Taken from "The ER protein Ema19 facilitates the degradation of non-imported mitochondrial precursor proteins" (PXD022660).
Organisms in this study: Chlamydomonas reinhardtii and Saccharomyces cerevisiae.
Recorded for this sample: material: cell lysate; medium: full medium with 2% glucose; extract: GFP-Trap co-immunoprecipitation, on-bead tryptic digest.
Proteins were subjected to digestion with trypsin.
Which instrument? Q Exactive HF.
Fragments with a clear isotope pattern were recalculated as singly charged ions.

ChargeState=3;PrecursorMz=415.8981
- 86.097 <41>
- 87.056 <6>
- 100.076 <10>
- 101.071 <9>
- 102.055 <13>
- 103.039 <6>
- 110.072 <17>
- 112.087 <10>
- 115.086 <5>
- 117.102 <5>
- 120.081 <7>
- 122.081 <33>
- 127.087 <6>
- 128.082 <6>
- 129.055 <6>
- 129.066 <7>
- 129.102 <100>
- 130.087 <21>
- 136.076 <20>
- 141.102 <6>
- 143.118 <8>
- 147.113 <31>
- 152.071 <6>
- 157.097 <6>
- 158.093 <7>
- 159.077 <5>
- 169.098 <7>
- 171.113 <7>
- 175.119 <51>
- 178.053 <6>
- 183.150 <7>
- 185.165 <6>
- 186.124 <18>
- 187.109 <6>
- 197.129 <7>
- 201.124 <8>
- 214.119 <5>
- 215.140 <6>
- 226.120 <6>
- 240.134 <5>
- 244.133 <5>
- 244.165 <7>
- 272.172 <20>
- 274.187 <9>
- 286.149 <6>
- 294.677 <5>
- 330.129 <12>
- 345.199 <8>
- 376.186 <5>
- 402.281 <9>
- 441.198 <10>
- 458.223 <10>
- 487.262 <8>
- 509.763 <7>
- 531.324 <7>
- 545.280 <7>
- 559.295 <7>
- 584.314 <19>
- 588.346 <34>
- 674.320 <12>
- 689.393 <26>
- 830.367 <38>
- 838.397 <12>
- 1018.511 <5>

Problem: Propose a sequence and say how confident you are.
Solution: KVDDVTGEKVR (confidence 99%)

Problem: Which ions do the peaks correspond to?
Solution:
175.119: y1
274.187: y2
402.281: y3
531.324: y4
588.346: y5
294.677: y5++
689.393: y6
345.199: y6++
1018.511: y9
509.763: y9++
559.295: y10++
458.223: b4
158.093: y1-NH3
441.198: b4-NH3
330.129: int VDD
102.055: Imm-E
112.087: Imm-R-NH3

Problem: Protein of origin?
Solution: DNA replication licensing factor MCM6 (MCM6, P53091, Saccharomyces cerevisiae), residues 102 to 112.